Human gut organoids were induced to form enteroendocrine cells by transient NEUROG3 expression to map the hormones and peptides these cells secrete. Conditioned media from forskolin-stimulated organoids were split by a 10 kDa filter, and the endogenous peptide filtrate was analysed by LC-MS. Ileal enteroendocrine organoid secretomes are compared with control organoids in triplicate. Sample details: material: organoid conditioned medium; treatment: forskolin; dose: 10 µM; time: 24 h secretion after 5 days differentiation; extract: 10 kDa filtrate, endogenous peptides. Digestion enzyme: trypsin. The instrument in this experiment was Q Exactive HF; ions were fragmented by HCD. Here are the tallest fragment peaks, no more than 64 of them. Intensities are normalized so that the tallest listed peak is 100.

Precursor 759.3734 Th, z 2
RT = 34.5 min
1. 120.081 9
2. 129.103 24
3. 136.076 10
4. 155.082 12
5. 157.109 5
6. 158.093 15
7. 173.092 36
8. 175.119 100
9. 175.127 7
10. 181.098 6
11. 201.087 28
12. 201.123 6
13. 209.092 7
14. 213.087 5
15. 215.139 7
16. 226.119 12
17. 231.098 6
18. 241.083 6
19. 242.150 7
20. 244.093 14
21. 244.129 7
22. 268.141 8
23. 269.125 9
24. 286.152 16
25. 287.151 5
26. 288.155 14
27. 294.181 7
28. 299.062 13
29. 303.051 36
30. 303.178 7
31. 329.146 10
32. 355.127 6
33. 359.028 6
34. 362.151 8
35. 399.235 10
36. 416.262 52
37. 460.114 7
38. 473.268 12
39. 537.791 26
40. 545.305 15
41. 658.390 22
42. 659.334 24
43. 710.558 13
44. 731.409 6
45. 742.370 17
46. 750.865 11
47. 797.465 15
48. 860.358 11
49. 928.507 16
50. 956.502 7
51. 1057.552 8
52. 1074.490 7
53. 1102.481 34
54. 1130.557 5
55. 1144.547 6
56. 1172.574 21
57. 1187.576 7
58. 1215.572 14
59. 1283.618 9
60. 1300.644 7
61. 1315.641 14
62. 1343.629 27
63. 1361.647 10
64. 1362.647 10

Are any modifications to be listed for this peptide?
Nope.

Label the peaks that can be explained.
y1 175.119 | y2 303.178 | y3 416.262 | y4 545.305 | y5 658.390 | y7 2+ 473.268 | y8 2+ 537.791 | y10 2+ 659.334 | b2 201.087 | b3 329.146 | b7 860.358 | b9 1102.481 | b10 1215.572 | b11 1343.629 | y1-H2O 157.109 | y1-NH3 158.093 | y2-NH3 286.152 | y3-NH3 399.235 | y6-NH3 797.465 | y7-NH3 928.507 | y8-NH3 1057.552 | y9-NH3 1172.574 | y10-NH3 1300.644 | a2 173.092 | a9 1074.490 | a10 1187.576 | a11 1315.641 | precursor-NH3 2+ 750.865 | int. LQ 242.150 | int. QD 244.093

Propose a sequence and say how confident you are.
AEQDEMRLELQR [secure]

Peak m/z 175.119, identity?
The peak at m/z 175.119 is assigned to y1, which represents the last residue (R), charge 1+.

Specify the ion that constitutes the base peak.
That peak, m/z 175.119, is y1: the last residue (R), charge 1+.